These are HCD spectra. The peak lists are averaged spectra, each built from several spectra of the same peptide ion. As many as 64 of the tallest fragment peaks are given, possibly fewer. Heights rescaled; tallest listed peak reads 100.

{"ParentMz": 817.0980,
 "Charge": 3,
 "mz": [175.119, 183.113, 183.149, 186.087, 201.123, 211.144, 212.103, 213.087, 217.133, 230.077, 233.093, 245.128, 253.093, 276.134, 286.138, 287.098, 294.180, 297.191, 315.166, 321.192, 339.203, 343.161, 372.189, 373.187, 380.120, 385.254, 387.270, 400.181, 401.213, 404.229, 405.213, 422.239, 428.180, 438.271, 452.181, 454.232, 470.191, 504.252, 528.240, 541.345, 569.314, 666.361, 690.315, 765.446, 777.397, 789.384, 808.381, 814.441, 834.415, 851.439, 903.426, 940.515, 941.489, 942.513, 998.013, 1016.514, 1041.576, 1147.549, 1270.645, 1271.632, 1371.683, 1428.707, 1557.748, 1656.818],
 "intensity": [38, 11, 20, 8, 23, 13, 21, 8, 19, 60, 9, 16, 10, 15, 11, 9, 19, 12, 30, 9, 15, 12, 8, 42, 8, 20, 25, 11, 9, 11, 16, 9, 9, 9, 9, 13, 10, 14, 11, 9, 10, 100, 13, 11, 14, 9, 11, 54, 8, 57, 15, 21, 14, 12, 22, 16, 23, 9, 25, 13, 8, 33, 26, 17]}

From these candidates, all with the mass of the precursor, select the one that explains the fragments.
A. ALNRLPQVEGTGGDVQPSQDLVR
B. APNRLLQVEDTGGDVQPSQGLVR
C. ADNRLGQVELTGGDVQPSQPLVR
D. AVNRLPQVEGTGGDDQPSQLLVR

ALNRLPQVEGTGGDVQPSQDLVR, labeled A.

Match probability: 0.99
Peak identities: 175.119 y1; 387.270 y3; 814.441 y7; 942.513 y8; 1041.576 y9; 1270.645 y12; 1371.683 y13; 1428.707 y14; 1557.748 y15; 1656.818 y16; 998.013 y19++; 230.077 int(GGD); 286.138 int(VEG); 339.203 int(LPQ); 343.161 int(DVQ); 400.181 int(GDVQ); 428.180 int(PSQD); 438.271 int(LPQV); 454.232 int(PQVE); 1271.632 y12 isotope